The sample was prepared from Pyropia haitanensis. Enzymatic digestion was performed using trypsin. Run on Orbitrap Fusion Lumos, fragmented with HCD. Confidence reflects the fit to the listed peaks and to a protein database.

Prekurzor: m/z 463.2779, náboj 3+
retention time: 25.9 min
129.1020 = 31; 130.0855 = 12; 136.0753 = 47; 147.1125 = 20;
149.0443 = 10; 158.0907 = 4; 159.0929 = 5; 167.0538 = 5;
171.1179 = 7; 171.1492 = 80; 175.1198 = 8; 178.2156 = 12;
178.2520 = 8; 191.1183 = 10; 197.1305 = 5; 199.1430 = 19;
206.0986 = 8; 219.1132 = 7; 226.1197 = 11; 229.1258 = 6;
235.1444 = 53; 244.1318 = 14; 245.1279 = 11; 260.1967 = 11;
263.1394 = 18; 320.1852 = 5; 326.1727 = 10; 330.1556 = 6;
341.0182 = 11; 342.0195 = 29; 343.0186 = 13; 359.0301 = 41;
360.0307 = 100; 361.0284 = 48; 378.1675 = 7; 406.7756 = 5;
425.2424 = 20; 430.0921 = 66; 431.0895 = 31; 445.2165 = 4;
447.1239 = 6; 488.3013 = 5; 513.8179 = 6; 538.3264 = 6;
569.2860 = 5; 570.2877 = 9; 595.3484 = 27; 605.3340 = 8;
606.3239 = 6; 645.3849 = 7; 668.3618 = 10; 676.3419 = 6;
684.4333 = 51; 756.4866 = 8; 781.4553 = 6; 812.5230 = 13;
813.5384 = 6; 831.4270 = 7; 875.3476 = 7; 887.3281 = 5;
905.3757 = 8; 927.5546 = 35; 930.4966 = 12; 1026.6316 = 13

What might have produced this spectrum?
VVYVDKPVEVIK - 0.99

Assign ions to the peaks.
{"a2": 171.1492, "y6": 684.4333, "Y immonium": 136.0753, "y8": 927.5546, "y1-H2O": 129.1020, "y10++": 595.3484, "y1": 147.1125, "internal PVEV": 425.2424, "b2": 199.1430, "y7": 812.5230, "y9": 1026.6316, "y1-NH3": 130.0855, "y2": 260.1967, "internal PVE": 326.1727, "internal YVD": 378.1675, "y9++": 513.8179, "internal PVEVI": 538.3264, "y4": 488.3013}

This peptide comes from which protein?
Uncharacterized protein (I4F81_002568, A0ACC3BQH6, Pyropia yezoensis), residues 577 to 588.